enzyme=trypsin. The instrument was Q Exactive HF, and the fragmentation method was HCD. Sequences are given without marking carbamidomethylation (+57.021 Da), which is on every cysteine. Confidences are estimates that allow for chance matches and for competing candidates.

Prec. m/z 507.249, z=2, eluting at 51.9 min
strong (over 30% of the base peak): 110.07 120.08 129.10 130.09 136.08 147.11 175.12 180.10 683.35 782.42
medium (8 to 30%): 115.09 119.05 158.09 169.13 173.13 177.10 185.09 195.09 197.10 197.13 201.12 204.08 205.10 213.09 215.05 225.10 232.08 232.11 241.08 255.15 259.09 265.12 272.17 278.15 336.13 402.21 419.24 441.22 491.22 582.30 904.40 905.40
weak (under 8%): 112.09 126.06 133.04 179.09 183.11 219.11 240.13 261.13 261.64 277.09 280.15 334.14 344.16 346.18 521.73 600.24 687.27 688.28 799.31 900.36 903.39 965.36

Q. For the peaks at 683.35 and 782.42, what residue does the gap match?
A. Peak-to-peak difference 99.07; matches valine (V), residue mass 99.07.

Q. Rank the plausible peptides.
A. ACVTYFPR (confidence 99%)

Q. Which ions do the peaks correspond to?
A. 112.09 = imm R-17, 120.08 = imm F, 133.04 = imm C(cam), 136.08 = imm Y, 158.09 = y1-17, 175.12 = y1, 204.08 = a2, 232.08 = b2, 255.15 = y2-17, 272.17 = y2, 402.21 = y3-17, 419.24 = y3, 582.30 = y4, 683.35 = y5, 782.42 = y6

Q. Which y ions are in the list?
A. y1, y2, y3, y4, y5 and y6.

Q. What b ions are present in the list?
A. b2.